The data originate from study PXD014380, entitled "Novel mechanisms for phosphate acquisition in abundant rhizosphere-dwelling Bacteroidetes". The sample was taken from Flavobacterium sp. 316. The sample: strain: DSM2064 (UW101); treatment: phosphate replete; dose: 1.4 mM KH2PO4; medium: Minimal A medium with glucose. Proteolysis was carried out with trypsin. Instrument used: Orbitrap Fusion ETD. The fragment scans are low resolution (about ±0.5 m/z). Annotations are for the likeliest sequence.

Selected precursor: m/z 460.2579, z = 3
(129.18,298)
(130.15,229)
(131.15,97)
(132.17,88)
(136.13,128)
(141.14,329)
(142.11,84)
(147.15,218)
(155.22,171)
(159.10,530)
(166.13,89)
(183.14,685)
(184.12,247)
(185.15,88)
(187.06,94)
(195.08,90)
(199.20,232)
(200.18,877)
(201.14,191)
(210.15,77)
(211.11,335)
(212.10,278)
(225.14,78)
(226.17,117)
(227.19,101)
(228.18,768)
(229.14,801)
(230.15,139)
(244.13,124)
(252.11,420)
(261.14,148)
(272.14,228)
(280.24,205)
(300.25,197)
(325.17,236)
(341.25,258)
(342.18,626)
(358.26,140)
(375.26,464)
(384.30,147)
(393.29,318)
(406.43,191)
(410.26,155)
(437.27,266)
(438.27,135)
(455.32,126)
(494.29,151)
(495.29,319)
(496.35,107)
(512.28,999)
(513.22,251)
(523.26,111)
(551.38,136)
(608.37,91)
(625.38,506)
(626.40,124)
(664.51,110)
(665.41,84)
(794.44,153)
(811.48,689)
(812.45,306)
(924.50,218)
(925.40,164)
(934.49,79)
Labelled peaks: 147.15 (y1 +K), 261.14 (y2 +N), 375.26 (y3 +N), 512.28 (y4 +H), 625.38 (y5 +I), 811.48 (y6 +W), 406.43 (y6++), 924.50 (y7 +I), 228.18 (b2 +LN), 342.18 (b3 +N), 455.32 (b4 +L), 129.18 (y1-H2O), 244.13 (y2-NH3), 495.29 (y4-NH3), 794.44 (y6-NH3), 210.15 (b2-H2O), 211.11 (b2-NH3), 325.17 (b3-NH3), 437.27 (b4-H2O), 200.18 (a2), 159.10 (imm. W), 496.35 (y4-NH3 isotope), 513.22 (y4 isotope), 626.40 (y5 isotope), 812.45 (y6 isotope), 925.40 (y7 isotope)
Suggested sequence: LNNLIWIHNNK
P(correct): 99%
Chemical formula: C63H99N19O16; Monoisotopic mass: 1377.7517 Da; Share of listed intensity explained: 55%; Bonds covered: 9 of 10; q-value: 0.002; Precursor neutral mass: 1377.752 Da